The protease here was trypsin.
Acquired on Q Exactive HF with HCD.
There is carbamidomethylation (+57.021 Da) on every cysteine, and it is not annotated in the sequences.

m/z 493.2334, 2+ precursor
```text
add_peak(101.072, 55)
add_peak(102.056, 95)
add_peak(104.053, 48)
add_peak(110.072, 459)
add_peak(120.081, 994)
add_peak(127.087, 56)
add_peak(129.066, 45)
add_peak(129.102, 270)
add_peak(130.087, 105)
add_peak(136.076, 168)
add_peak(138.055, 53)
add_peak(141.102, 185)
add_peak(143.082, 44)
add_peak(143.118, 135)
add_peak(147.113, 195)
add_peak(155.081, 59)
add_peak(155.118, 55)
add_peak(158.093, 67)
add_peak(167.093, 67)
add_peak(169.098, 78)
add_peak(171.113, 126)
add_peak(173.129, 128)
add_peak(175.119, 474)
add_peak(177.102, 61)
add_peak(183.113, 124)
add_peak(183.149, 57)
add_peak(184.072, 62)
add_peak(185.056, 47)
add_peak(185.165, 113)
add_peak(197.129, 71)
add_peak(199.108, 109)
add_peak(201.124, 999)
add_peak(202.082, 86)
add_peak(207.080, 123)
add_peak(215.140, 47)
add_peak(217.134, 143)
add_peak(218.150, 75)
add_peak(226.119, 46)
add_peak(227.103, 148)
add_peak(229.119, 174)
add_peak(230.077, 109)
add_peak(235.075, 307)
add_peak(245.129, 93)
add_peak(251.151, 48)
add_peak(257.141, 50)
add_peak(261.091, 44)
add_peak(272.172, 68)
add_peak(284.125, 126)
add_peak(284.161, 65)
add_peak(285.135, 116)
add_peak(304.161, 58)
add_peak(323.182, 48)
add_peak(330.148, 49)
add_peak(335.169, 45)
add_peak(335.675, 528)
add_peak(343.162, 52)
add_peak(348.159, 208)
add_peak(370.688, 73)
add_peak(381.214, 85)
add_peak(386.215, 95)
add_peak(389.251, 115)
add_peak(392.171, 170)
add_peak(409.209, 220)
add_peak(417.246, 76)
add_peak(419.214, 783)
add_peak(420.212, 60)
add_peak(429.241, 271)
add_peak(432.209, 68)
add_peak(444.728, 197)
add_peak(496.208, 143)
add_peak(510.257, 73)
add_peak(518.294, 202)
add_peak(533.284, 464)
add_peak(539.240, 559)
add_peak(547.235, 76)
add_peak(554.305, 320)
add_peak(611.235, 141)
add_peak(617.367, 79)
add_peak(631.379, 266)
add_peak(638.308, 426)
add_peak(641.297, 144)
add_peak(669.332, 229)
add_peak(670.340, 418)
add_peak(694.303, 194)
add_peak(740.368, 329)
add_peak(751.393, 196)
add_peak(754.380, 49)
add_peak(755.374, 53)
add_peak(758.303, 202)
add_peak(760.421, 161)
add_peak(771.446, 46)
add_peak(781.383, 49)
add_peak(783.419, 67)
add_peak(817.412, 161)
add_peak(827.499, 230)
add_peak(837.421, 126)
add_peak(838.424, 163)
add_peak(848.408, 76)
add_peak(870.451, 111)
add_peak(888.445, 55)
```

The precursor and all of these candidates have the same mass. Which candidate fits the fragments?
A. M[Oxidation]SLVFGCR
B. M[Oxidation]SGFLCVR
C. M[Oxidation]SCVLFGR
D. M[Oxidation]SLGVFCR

Candidate A: M[Oxidation]SLVFGCR.

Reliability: 0.99
Fragment annotation:
104.05: immonium M
120.08: immonium F
158.09: y1-NH3
175.12: y1
207.08: a2
235.08: b2
284.16: b3-CH4SO
330.15: b3-H2O
348.16: b3
392.17: y3
539.24: y4
638.31: y5
751.39: y6
838.42: y7
Probably co-isolated: AGPELELTR, 2+, precursor 493.27. Ions: b2 129.07, b3 226.12, y3 389.25, y4 518.29, y5 631.38, y6 760.42